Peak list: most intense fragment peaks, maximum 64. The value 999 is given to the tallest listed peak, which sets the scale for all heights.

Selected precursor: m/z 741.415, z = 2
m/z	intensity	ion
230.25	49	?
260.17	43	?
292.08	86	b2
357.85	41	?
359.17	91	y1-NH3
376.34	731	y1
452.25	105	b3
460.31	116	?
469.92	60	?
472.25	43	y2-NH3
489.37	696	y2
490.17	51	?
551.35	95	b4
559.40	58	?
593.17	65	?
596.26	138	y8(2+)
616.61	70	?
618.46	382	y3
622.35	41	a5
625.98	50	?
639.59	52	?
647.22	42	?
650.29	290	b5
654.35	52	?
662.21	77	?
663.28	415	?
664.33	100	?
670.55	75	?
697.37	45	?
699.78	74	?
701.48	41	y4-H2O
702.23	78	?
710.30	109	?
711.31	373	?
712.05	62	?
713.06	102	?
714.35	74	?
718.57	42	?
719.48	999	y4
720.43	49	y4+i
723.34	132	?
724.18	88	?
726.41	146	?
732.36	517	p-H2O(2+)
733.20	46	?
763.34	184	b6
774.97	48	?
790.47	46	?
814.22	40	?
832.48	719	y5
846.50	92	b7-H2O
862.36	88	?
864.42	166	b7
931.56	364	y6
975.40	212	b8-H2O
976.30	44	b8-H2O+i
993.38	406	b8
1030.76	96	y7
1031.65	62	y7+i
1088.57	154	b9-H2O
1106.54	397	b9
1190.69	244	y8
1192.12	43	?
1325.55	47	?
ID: YQC(cam)VVLTEIK(tmt)
Assignment confidence: 99%
Modifications: carbamidomethylation on C3 and a TMT 6/10/11-plex tag on K10
Elemental formula: C64[13C]4H113N14[15N]O19S
Theoretical neutral mass: 1480.8162 Da
Backbone bonds with an ion: 8 of 9
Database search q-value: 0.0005
Measured neutral mass: 1480.815 Da
Residues whose order the peaks leave open: Y1-Q2

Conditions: Species listed for the study: Homo sapiens and Mus musculus. Recorded for this sample: material: sorted blood reticulocytes; method: TMT multiplexed, SPS-MS3 with FAIMS; fraction: BPRP fraction 01. The digesting enzyme was trypsin. Method used for fragmentation: CID. Low-resolution MS/MS; allow 0.5 m/z on fragment masses.